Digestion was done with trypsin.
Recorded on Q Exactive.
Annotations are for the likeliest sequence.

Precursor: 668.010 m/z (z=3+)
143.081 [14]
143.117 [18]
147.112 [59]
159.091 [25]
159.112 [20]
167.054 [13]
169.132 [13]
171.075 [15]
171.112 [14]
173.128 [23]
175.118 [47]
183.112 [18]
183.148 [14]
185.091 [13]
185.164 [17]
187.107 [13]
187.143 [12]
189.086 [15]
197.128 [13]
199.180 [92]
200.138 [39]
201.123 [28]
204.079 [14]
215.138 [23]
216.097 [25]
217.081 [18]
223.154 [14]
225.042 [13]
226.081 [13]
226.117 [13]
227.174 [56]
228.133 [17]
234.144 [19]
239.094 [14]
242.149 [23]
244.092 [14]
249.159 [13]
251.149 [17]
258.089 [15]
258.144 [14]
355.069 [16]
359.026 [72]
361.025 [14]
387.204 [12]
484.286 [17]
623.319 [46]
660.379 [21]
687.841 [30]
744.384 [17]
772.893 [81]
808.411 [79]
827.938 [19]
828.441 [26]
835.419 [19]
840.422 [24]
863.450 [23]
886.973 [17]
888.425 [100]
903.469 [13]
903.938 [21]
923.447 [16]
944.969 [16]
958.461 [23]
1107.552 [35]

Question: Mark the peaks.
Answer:
175.118: y1
623.319: y10(2+)
687.841: y11(2+)
744.384: y12(2+)
772.893: y13(2+)
808.411: y14(2+)
888.425: y15(2+)
944.969: y16(2+)
227.174: b2
387.204: b3
199.180: a2
242.149: internal AGL

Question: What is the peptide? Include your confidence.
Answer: LLC[Carbamidomethyl]AGLESPNC[Carbamidomethyl]RLETLR - very high, 99%

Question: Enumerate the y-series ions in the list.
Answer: y1, y10, y11, y12, y13, y14, y15 and y16.

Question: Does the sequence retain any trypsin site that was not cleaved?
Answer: 1, located after R12.

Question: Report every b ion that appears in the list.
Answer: b2 and b3.

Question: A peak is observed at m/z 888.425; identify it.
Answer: That peak, m/z 888.425, is y15(2+): the last 15 residues (CAGLESPNCRLETLR), charge 2+.